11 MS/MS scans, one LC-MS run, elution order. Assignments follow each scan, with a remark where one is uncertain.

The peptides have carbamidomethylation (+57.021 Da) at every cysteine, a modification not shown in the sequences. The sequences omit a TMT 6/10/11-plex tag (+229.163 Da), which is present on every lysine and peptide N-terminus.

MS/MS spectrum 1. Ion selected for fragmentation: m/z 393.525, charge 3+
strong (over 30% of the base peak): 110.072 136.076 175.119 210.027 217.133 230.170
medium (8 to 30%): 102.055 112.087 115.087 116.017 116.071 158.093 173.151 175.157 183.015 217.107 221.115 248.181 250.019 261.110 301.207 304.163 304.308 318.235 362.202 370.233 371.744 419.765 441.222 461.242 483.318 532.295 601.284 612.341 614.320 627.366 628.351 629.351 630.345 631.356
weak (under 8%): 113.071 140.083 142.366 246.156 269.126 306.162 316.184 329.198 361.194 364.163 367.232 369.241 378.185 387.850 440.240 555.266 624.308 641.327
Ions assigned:
- 175.12: y1 +R
- 304.16: y2 +E
- 441.22: y3 +H
- 221.12: y3^2+
- 555.27: y4 +N
- 301.21: b1 +A
- 461.24: b2 +C
- 624.31: b3 +Y
- 158.09: y1-17
- 269.13: y4-18^2+
- 387.85: precursor-17^3+
- 102.06: immonium E
- 110.07: immonium H
- 112.09: immonium R-17
- 136.08: immonium Y
- 230.17: tag ion
Proposed peptides:
1. ACYNHER, probability 0.99
Mods: only the fixed ones

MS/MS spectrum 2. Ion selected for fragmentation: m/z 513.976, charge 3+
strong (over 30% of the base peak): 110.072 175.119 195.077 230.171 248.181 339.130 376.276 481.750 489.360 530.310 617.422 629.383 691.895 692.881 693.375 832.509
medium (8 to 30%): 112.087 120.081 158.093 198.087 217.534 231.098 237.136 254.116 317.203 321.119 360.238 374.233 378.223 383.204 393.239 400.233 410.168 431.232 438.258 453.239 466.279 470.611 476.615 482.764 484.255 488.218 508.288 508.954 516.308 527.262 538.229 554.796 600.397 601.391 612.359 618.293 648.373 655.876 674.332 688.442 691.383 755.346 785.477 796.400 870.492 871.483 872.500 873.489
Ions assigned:
- 376.28: y1 +K
- 785.48: y6
- 393.24: y6^2+
- 612.36: y10^2+
- 317.20: b1 +S
- 378.22: b5^2+
- 112.09: immonium R-17
- 230.17: tag ion
Proposed peptides:
1. SPANRPPASGK, probability 0.35

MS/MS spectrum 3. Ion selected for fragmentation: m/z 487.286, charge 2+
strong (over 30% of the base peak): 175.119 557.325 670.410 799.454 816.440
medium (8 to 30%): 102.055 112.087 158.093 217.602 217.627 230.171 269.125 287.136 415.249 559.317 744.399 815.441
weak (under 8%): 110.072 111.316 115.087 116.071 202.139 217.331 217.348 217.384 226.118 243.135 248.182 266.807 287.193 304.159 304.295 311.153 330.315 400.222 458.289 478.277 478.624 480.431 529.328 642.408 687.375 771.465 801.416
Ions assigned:
- 175.12: y1 +R
- 304.16: y2 +E
- 559.32: y5 +AAL
- 687.38: y6 +Q
- 287.19: b1 +G
- 415.25: b2 +Q
- 557.33: b4 +AA
- 670.41: b5 +L
- 799.45: b6 +E
- 158.09: y1-17
- 287.14: y2-17
- 400.22: y3-17
- 458.29: a3
- 529.33: a4
- 478.28: precursor-18^2+
- 243.14: internal LE
- 102.06: immonium E
- 112.09: immonium R-17
- 230.17: tag ion
Proposed peptides:
1. GQAALER, probability 0.85
Mods: only the fixed ones

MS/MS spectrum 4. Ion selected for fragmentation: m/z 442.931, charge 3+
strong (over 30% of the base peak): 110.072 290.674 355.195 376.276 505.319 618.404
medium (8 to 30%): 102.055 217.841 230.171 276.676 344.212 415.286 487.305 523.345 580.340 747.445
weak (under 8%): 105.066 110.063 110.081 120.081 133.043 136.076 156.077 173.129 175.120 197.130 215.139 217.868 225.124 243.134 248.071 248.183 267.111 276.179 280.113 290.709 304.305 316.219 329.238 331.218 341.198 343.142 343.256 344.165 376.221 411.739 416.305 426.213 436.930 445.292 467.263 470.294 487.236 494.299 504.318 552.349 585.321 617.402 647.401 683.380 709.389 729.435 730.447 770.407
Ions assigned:
- 376.28: y1 +K
- 505.32: y2 +E
- 618.40: y3 +L
- 747.45: y4 +E
- 344.21: b1 +N
- 580.34: b3 +VH
- 290.67: b3^2+
- 709.39: b4 +E
- 355.20: b4^2+
- 411.74: b5^2+ +L
- 487.31: y2-18
- 729.44: y4-18
- 316.22: a1
- 415.29: a2
- 552.35: a3
- 436.93: precursor-18^3+
- 215.14: internal EL-28
- 225.12: internal EL-18
- 243.13: internal EL
- 267.11: internal HE
- 102.06: immonium E
- 110.07: immonium H
- 230.17: tag ion
Proposed peptides:
1. NVHELEK, probability 0.98
Mods: only the fixed ones

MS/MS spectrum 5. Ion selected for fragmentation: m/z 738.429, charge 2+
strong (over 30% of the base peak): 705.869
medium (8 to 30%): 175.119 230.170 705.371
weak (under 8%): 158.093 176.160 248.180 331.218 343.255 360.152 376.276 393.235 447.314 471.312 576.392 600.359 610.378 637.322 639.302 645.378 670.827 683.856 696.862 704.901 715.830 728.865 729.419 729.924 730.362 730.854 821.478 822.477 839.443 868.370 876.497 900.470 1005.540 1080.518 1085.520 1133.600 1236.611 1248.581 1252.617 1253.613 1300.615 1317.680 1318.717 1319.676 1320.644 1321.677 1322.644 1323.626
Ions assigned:
- 376.28: y1 +K
- 576.39: y3 +SL
- 876.50: y6 +GNE
- 1005.54: y7 +E
- 1133.60: y8 +Q
- 343.26: b1 +L
- 471.31: b2 +Q
- 600.36: b3 +E
- 900.47: b6 +GNE
- 729.42: precursor-18^2+
- 230.17: tag ion
- 729.92: precursor-18^2+ 13C
Proposed peptides:
1. LQEGNESLK, probability 0.90
Mods: only the fixed ones
Another precursor seems to contribute: YMDNDYAK, 2+, precursor 739.38. Ions: y2 447.31, y3 610.38, b3 639.30, y5 839.44, b5 868.37, y7 1085.52

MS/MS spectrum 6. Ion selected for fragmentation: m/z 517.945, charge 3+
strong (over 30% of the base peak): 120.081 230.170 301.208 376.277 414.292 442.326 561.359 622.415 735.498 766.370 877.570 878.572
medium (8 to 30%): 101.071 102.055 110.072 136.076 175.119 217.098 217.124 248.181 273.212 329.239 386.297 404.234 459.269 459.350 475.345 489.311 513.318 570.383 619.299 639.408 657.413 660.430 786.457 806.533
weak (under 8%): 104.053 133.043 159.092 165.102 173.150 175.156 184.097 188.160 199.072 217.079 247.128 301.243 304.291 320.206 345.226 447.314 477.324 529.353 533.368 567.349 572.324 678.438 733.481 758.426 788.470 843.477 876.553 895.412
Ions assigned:
- 175.12: y1 +R
- 345.23: y3 +AV
- 459.27: y4 +N
- 619.30: y5 +C
- 766.37: y6 +F
- 895.41: y7 +E
- 329.24: b1 +V
- 442.33: b2 +L
- 570.38: b3 +Q
- 657.41: b4 +S
- 786.46: b5 +E
- 639.41: b4-18
- 301.24: a1
- 101.07: immonium Q
- 102.06: immonium E
- 120.08: immonium F
- 133.04: immonium C(cam)
- 230.17: tag ion
Proposed peptides:
1. VLQSEFCNAVR, probability 0.99
Mods: only the fixed ones; Source protein: Protein lin-7 homolog C (Lin7c, Q792I0)

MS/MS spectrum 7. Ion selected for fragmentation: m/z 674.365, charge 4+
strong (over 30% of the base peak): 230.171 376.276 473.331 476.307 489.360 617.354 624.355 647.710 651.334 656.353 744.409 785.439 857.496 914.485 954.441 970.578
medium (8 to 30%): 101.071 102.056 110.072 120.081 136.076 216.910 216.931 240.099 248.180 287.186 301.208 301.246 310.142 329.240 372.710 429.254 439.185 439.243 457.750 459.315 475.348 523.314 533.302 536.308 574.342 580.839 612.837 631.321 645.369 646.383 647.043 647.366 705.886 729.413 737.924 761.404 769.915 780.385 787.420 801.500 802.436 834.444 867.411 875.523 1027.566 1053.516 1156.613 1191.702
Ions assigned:
- 376.28: y1 +K
- 523.31: y2 +M(+15.99)
- 612.84: y6^2+
- 656.35: y7^2+ +S
- 705.89: y8^2+ +V
- 769.92: y9^2+ +Q
- 834.44: y10^2+ +E
- 329.24: b1 +V
- 476.31: b2 +F
- 785.44: b5 +PPD
- 914.49: b6 +E
- 1027.57: b7 +I
- 1156.61: b8 +E
- 459.32: y2-64
- 574.34: y3-64
- 580.84: y6-64^2+
- 624.36: y7-64^2+
- 761.40: y9-17^2+
- 802.44: y10-64^2+
- 301.25: a1
- 310.14: internal PPD
- 439.19: internal PPDE
- 101.07: immonium Q
- 102.06: immonium E
- 120.08: immonium F
- 230.17: tag ion
Proposed peptides:
1. VFPPDEIEQVSNKDDM(+15.99)K, probability 0.98
Mods: oxidation on M16; Source protein: Mitochondrial carrier homolog 1 (Mtch1, B0BN30)
Another precursor seems to contribute: TGQDLLLVSSEDCK, 3+, precursor 675.03. Ions: y2 536.31, y3 651.33, b5 744.41, b6 857.50, y5 867.41, y6 954.44, b7 970.58, y7 1053.52

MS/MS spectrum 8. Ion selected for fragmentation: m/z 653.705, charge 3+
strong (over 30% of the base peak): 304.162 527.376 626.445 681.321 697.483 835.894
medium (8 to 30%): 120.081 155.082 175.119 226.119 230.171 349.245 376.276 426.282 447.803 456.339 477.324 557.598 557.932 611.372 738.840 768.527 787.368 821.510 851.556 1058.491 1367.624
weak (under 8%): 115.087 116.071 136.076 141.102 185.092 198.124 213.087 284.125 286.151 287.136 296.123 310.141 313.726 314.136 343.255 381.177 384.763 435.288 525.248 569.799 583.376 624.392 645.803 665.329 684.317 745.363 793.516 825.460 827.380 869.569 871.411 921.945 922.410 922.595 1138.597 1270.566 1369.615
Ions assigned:
- 376.28: y1 +K
- 477.32: y2 +T
- 624.39: y3 +F
- 825.46: y6 +GSG
- 1138.60: y9 +PSE
- 569.80: y9^2+
- 611.37: b4
- 821.51: b6 +PI
- 583.38: a4
- 793.52: a6
- 120.08: immonium F
- 230.17: tag ion
Proposed peptides:
1. NGPLPIPSEGSGFTK, probability 0.90
Mods: only the fixed ones; Source protein: Ecm29 proteasome adaptor and scaffold (Ecpas, A0A8I6A123)

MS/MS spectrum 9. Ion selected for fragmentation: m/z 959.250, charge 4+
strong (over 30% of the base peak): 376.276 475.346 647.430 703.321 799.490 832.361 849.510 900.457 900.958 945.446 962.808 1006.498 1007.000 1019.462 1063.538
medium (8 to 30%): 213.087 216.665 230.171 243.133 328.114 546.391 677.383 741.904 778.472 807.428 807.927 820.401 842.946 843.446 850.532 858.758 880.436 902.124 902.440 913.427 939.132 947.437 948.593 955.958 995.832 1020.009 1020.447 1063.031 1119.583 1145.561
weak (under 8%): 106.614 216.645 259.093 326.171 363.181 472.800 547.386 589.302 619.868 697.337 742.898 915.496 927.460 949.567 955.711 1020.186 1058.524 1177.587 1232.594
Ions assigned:
- 376.28: y1 +K
- 475.35: y2 +V
- 546.39: y3 +A
- 647.43: y4 +T
- 778.47: y5 +M
- 849.51: y6 +A
- 948.59: y7 +V
- 1020.45: b7
- 820.40: b17^3+
- 939.13: b20^3+ +NEL
- 962.81: b21^3+ +A
- 995.83: b22^3+ +V
- 230.17: tag ion
Proposed peptides:
1. GQDMETEAHQNKLEEM(+15.99)INELAVAMTAVK, probability 0.70
2. GQDM(+15.99)ETEAHQNKLEEMINELAVAMTAVK, probability 0.20
Source protein: Transmembrane emp24 domain-containing protein 2 (Tmed2, Q63524)

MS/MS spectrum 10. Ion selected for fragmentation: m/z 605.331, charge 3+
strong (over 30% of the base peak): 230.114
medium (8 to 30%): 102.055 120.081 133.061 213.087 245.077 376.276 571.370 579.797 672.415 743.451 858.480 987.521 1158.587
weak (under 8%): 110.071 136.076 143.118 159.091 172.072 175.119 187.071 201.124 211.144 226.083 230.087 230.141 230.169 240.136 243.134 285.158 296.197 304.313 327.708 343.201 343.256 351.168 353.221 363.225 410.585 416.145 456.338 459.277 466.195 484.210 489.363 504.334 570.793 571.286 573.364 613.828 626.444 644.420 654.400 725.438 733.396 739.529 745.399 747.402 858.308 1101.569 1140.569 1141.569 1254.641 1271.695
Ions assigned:
- 133.06: y1 +N
- 230.11: y2 +P
- 343.20: y3 +L
- 343.26: b1 +I
- 456.34: b2 +L
- 571.37: b3 +D
- 672.42: b4 +T
- 743.45: b5 +A
- 858.48: b6 +D
- 987.52: b7 +E
- 1101.57: b8 +N
- 1158.59: b9 +G
- 213.09: y2-17
- 654.40: b4-18
- 725.44: b5-18
- 1140.57: b9-18
- 1141.57: b9-17
- 1254.64: b10-17
- 644.42: a4
- 172.07: internal NG
- 187.07: internal AD
- 201.12: internal LS
- 211.14: internal LP
- 245.08: internal DE
- 285.16: internal NGL
- 416.15: internal DENG
- 102.06: immonium E
- 230.17: tag ion
Proposed peptides:
1. ILDTADENGLLSLPN, probability 0.99
Mods: only the fixed ones

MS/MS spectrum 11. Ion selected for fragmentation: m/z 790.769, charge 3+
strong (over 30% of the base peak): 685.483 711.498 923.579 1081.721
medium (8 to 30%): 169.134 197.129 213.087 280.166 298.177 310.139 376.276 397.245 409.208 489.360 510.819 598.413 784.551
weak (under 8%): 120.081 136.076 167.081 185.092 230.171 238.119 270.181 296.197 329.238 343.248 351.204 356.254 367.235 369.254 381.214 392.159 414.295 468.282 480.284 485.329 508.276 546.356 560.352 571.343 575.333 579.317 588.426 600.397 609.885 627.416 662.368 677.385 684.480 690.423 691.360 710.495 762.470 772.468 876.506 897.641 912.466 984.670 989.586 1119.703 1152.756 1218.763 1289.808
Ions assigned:
- 575.33: y5
- 662.37: y6 +S
- 876.51: y8 +TI
- 989.59: y9 +I
- 571.34: b3 +NLN
- 912.47: b6 +PED
- 230.17: tag ion
Proposed peptides:
1. NLNPEDIDQLITISGMVIR, probability 0.90
Mods: only the fixed ones
Another precursor seems to contribute: LAAIIPDPVVAPSIVPVLK, 3+, precursor 790.85. Ions: y1 376.28, b2 414.30, b3 485.33, y2 489.36, b4 598.41, y4 685.48, b5 711.50, y5 784.55, y6 897.64, b7 923.58, y7 984.67, y8 1081.72, b9 1119.70, y9 1152.76, b11 1289.81

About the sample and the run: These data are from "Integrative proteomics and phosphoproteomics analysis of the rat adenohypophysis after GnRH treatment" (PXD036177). The biological source of the sample is Rattus norvegicus. Conditions of this sample: material: adenohypophysis; multiplexed conditions: negative control and GnRH (gonadorelin) treated. The sample was digested using trypsin. Instrument: Q Exactive HF, HCD.